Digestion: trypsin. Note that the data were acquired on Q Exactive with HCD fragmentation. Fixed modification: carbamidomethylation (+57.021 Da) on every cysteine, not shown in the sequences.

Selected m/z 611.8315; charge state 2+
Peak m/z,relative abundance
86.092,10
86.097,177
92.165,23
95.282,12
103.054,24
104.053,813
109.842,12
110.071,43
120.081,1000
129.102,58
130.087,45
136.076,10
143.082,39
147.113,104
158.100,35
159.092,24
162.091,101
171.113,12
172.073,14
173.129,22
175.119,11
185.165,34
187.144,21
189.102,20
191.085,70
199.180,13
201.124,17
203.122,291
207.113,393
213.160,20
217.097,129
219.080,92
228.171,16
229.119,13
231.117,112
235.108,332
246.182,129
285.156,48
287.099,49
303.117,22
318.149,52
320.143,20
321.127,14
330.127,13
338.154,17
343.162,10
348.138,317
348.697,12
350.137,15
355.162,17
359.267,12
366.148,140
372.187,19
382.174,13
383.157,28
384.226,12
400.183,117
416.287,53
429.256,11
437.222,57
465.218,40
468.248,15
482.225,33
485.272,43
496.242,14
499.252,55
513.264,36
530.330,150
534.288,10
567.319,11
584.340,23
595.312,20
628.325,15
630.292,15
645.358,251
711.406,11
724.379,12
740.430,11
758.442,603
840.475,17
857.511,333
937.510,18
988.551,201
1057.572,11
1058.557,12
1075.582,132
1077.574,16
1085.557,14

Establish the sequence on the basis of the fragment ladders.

The 2+ precursor ion, m/z 611.8315, has neutral mass 1221.648 Da.

The y ions, taken from the C-terminus, build up from water plus a proton (19.018):
y1 147.113: +128.095 = K
y2 246.182: +99.069 = V
y3 359.267: +113.085 = L/I
y4 416.287: +57.020 = G
y5 530.330: +114.043 = N
y6 645.358: +115.028 = D
y7 758.442: +113.084 = L/I
y8 857.511: +99.069 = V
y9 988.551: +131.040 = M
y10 1075.582: +87.031 = S
Gap from the last y ion to MH+: 147.07 = F

b series, read from the N-terminus, starting from a proton (1.007):
b2 235.108: +234.101 = maybe A + Y, or F + S, or H + P; order not shown
b3 366.148: +131.040 = M
b4 465.218: +99.070 = V

Sequence matched: FSMVIDNGIVK (theoretical mass 1221.643 Da). The steps do not tell L from I, so the letters chosen there are not shown by the ladders.

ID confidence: 0.99
Fragment ions: y1 (147.113), y2 (246.182), y3 (359.267), y4 (416.287), y5 (530.330), y6 (645.358), y7 (758.442), y8 (857.511), y8²⁺ (429.256), y9 (988.551), y10 (1075.582), b2 (235.108), b3 (366.148), b4 (465.218), y1-H2O (129.102), y1-NH3 (130.087), y2-H2O (228.171), y6-NH3 (628.325), y7-H2O (740.430), y10-H2O (1057.572), y10-NH3 (1058.557), b2-H2O (217.097), b3-H2O (348.138), a2 (207.113), a3 (338.154), a4 (437.222), internal GI (171.113), internal NG (172.073), internal VI-CO (185.165), internal SM-CO (191.085), internal ID-CO (201.124), internal MV-CO (203.122), internal VI (213.160), internal SM (219.080), internal ID (229.119), internal MV (231.117), internal NGI (285.156), internal DNG (287.099), internal SMV (318.149), internal IDN (343.162), internal NGIV (384.226), internal IDNG (400.183), imm(L/I) (86.097), imm(M) (104.053), imm(F) (120.081)